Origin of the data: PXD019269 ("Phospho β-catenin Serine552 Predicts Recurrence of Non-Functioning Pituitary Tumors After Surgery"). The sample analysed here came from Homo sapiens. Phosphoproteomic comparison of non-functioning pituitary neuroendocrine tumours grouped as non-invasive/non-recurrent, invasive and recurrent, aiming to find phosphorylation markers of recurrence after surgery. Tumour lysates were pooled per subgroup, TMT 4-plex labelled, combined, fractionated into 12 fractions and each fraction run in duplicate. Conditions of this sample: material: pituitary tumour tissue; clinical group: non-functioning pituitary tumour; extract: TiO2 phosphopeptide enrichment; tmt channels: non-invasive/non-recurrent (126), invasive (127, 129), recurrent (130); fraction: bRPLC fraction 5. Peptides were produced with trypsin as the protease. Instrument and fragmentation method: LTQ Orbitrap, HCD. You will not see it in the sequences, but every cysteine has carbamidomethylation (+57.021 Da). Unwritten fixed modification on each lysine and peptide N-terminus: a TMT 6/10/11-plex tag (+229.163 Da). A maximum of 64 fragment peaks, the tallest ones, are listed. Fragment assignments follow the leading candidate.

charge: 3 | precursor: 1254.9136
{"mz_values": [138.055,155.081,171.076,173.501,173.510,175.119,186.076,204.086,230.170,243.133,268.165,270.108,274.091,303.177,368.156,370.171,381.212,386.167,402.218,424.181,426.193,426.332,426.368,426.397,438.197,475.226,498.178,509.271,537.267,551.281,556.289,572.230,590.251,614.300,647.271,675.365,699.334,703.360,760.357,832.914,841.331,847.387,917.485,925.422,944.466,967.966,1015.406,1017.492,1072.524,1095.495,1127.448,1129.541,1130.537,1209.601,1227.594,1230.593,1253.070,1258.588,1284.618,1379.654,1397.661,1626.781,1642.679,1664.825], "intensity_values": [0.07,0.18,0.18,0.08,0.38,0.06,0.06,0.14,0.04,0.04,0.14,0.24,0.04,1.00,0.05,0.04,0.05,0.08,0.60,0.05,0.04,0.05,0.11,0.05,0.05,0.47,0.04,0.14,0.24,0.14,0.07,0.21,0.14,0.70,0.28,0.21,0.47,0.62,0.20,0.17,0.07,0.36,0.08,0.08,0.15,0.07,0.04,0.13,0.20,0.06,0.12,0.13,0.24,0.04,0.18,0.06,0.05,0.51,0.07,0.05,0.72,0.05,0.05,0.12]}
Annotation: 175.119: y1; 303.177: y2; 475.226: y4; 590.251: y5; 647.271: y6; 760.357: y7; 847.387: y8; 1017.492: y10; 1130.537: y11; 1227.594: y12; 614.300: y12(2+); 1284.618: y13; 1397.661: y14; 699.334: y14(2+); 1664.825: y17; 832.914: y17(2+); 1253.070: y26(2+); 402.218: b2; 556.289: b4; 703.360: b5; 944.466: b8; 1072.524: b9; 1129.541: b10; 1258.588: b11; 1379.654: y14-18; 675.365: a5; 1230.593: a11; 155.081: PG internal; 171.076: P(+15.99)G internal; 268.165: PGL internal; 270.108: DPG internal; 370.171: P(+15.99)GAQ internal; 381.212: PGLP(+15.99) internal; 386.167: AQGE internal; 424.181: PGDPG internal; 438.197: P(+15.99)GPP(+15.99)G internal; 537.267: PGDPGL internal; 551.281: P(+15.99)GPP(+15.99)GL internal; 572.230: P(+15.99)GSQGE internal; 230.170: tag ion
What it could be:
1. GDPGFP(+15.99)GAQGEP(+15.99)GSQGEPGDPGLP(+15.99)GPP(+15.99)GLSIGDGDQR - outside chance
2. GDPGFP(+15.99)GAQGEPGSQGEP(+15.99)GDPGLP(+15.99)GPP(+15.99)GLSIGDGDQR - outside chance
Localization is not certain.